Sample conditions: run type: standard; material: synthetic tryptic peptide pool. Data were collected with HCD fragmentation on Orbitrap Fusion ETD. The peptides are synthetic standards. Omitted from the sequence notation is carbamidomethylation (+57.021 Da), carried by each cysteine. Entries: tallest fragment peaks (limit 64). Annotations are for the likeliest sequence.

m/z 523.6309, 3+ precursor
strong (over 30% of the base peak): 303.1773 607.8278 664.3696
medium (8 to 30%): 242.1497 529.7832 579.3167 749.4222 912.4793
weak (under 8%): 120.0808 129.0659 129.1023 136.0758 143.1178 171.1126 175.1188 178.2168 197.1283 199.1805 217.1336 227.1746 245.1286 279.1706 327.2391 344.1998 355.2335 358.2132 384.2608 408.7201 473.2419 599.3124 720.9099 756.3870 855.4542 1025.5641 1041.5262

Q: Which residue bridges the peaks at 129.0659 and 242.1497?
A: gap=113.0838; residue=leucine or isoleucine (L/I); residue mass=113.0841

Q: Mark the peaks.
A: 175.1188 is y1, 303.1773 is y2, 344.1998 is y5++, 408.7201 is y6++, 473.2419 is y7++, 529.7832 is y8++, 579.3167 is y9++, 607.8278 is y10++, 664.3696 is y11++, 720.9099 is y12++, 749.4222 is y13++, 129.0659 is b2, 242.1497 is b3, 355.2335 is b4, 1041.5262 is y8-NH3, 599.3124 is y10-NH3++, 327.2391 is a4, 143.1178 is GL-CO internal, 171.1126 is GL internal, 199.1805 is LL-CO internal, 227.1746 is LL internal

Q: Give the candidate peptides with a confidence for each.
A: AGLLGVLEELRDQR, probability 99%

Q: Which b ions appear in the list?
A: b2, b3 and b4.

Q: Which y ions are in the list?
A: y1, y2, y5, y6, y7, y8, y9, y10, y11, y12 and y13.